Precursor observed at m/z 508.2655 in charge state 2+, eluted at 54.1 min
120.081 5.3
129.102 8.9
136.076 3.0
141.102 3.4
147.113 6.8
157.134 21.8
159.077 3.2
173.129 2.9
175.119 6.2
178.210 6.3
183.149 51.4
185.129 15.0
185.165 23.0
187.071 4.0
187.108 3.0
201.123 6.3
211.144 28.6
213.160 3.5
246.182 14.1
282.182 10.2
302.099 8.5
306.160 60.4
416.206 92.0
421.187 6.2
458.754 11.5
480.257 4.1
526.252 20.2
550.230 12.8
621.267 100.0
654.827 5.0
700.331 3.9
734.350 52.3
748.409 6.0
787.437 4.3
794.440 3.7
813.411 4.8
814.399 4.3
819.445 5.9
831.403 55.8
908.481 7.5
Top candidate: LAPLAEDMR
Confidence: near certain
Modifications: none
Elemental formula: C43H74N12O14S
Theoretical neutral mass: 1014.5168 Da
Precursor error: -0.4 ppm
Explained intensity: 77%
Cleavages seen: 7 of 8
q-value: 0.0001
Order taken from the database: L1-A2
Peak identities:
120.081 5.3 "none"
129.102 8.9 "none"
136.076 3.0 "none"
141.102 3.4 "none"
147.113 6.8 "none"
157.134 21.8 "a2"
159.077 3.2 "none"
173.129 2.9 "none"
175.119 6.2 "y1"
178.210 6.3 "none"
183.149 51.4 "internal PL-CO"
185.129 15.0 "b2"
185.165 23.0 "none"
187.071 4.0 "none"
187.108 3.0 "none"
201.123 6.3 "none"
211.144 28.6 "internal PL"
213.160 3.5 "none"
246.182 14.1 "none"
282.182 10.2 "b3"
302.099 8.5 "none"
306.160 60.4 "y2"
416.206 92.0 "y7++"
421.187 6.2 "y3"
458.754 11.5 "none"
480.257 4.1 "none"
526.252 20.2 "internal PLAED"
550.230 12.8 "y4"
621.267 100.0 "y5"
654.827 5.0 "none"
700.331 3.9 "none"
734.350 52.3 "y6"
748.409 6.0 "none"
787.437 4.3 "none"
794.440 3.7 "none"
813.411 4.8 "none"
814.399 4.3 "none"
819.445 5.9 "none"
831.403 55.8 "y7"
908.481 7.5 "none"

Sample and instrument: The biological source of the sample is Macaca mulatta. Conditions of this sample: material: depleted plasma; health: cortical injury of primary motor cortex; time: 14 days after injury (before second infusion). Proteolytic enzyme: trypsin. How were the spectra acquired? On Orbitrap Fusion Lumos, using HCD.